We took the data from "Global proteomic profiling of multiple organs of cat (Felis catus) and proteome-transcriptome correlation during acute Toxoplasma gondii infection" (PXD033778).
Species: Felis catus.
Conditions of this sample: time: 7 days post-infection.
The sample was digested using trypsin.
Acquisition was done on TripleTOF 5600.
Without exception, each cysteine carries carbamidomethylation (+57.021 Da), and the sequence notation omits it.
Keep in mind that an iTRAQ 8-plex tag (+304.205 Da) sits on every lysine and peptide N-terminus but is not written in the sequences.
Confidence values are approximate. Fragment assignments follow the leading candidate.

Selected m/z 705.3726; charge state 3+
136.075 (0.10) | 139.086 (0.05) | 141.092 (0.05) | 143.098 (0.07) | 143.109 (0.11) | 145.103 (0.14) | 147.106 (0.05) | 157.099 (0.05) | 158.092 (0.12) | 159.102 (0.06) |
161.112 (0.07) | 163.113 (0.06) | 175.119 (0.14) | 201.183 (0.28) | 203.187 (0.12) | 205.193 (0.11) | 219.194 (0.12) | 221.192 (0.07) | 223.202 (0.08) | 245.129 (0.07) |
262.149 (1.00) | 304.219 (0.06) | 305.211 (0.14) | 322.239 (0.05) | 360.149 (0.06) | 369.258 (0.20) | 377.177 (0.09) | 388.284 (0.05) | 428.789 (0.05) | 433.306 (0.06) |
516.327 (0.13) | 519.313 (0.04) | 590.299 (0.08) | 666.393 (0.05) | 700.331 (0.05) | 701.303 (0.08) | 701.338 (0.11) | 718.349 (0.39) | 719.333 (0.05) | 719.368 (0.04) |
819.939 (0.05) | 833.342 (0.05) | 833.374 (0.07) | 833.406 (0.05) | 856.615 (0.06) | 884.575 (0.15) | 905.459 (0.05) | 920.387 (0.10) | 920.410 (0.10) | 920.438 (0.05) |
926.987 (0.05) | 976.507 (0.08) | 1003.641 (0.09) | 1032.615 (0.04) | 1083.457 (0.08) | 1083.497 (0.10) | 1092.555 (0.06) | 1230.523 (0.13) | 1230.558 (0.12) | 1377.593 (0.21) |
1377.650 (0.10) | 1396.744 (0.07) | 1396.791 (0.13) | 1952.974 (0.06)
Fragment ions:
y1 +R 175.119
y2 +S 262.149
y3 +D 377.177
y5 +NV 590.299
y6 +Q 718.349
y7 +D 833.374
y8 +S 920.410
y9 +Y 1083.457
y10 +F 1230.523
y11 +F 1377.593
b1^2+ +K 369.258
b2 +F 884.575
b3^2+ +F 516.327
b6 +YSD 1396.791
b8^2+ +QN 819.939
b10^2+ +VD 926.987
y1-NH3 158.092
y2-NH3 245.129
y3-NH3 360.149
y6-H2O 700.331
a3 1003.641
imm Y 136.075
intact tag 305.211
Sequence: KFFYSDQNVDSR
Estimated confidence: 99%
Also possible: none
Mods: only the fixed ones
Precursor error: -4.4 ppm
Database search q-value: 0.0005
Neutral mass: 2113.096 Da
Order not fixed by the main ion series: none